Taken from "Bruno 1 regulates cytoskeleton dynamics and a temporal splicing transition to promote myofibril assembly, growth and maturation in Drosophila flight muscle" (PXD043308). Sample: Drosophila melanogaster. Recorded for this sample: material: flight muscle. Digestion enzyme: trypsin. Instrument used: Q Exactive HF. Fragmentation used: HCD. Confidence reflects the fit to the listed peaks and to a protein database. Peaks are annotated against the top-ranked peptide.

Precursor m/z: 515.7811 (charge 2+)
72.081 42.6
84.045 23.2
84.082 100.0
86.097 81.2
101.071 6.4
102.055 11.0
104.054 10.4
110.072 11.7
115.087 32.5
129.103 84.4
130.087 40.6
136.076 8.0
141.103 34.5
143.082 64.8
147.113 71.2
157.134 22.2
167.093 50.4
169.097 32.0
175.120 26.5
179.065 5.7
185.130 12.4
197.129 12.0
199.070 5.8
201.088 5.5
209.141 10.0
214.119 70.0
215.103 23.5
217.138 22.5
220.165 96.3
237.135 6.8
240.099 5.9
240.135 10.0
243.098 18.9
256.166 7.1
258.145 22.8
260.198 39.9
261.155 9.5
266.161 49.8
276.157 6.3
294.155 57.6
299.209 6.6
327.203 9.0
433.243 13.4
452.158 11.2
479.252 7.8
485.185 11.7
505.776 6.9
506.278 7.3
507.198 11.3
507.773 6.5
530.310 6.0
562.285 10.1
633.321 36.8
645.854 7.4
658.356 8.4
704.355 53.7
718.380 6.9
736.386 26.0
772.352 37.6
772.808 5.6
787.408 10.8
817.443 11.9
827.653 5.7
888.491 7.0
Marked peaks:
ion	m/z
immonium E-H2O	84.045
immonium K-NH3	84.082
immonium L/I	86.097
immonium E	102.055
a2	115.087
y1-H2O	129.103
y1-NH3	130.087
b2	143.082
y1	147.113
b3	214.119
int. AAL	256.166
y2	261.155
a4	299.209
b4	327.203
y4	433.243
y5	562.285
y6	633.321
y7	704.355
y8	817.443
y9	888.491
Shortlist:
1. AAALAAEATNK | 0.99
Calculated monoisotopic mass: 1029.5455 Da; Mass error: +2.1 ppm; Intensity explained: 47%; Cleavages seen: 8 of 10; Residues whose order the peaks leave open: A8-T9